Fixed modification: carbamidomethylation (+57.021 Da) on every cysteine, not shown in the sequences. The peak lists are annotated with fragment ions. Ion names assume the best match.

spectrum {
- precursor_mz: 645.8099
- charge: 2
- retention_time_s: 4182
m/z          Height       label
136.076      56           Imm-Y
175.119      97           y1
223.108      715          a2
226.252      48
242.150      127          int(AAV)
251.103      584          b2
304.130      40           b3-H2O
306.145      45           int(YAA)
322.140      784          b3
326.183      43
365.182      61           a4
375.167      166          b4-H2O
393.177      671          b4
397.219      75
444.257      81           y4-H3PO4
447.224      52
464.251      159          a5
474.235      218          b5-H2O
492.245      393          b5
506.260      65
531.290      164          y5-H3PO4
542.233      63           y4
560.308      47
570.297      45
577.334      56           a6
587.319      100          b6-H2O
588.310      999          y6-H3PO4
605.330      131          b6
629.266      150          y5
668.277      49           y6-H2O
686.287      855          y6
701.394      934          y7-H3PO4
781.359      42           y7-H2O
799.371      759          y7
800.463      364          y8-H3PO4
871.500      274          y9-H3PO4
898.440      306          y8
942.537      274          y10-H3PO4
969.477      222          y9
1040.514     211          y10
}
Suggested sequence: SYAAVLGSSLS(+79.97)R 0.75; alternatively SYAAVLGSS(+79.97)LSR 0.25
The peaks do not settle the modification site.
Observed mass: 1289.605 Da

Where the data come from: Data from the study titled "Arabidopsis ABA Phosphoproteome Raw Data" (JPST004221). Source organism: Arabidopsis thaliana. Conditions of this sample: strain: Col-0; genotype: wild type; material: shoot; treatment: abscisic acid (ABA); dose: 50 µM; time: 90 min; extract: phosphopeptide enrichment (HAMMOC). Proteolytic enzyme: trypsin. The mass spectrometer used was Q Exactive, with HCD as the fragmentation method.